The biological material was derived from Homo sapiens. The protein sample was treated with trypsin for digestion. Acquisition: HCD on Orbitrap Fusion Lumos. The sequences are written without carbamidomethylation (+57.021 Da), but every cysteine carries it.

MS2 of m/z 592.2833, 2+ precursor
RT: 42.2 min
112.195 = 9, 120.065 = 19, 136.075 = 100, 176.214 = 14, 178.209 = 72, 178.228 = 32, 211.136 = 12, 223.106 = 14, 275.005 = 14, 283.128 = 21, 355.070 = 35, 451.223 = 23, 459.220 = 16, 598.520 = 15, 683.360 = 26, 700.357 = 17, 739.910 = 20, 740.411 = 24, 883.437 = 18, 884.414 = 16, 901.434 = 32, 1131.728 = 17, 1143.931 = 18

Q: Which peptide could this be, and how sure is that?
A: SK[+114.0429]EQLNSYT [firm, 99%]

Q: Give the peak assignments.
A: y1 = 120.065 | imm(Y) = 136.075 | y2 = 283.128 | b7^2 = 451.223 | b3 = 459.220 | b5 = 700.357 | b7-17 = 884.414 | b7 = 901.434

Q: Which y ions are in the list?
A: y1 and y2.

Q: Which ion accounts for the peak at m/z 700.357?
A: m/z 700.357 corresponds to b5, i.e. the first 5 residues (SKEQL), charge 1+.

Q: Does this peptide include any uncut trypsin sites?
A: Zero.

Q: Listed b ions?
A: b3, b5 and b7.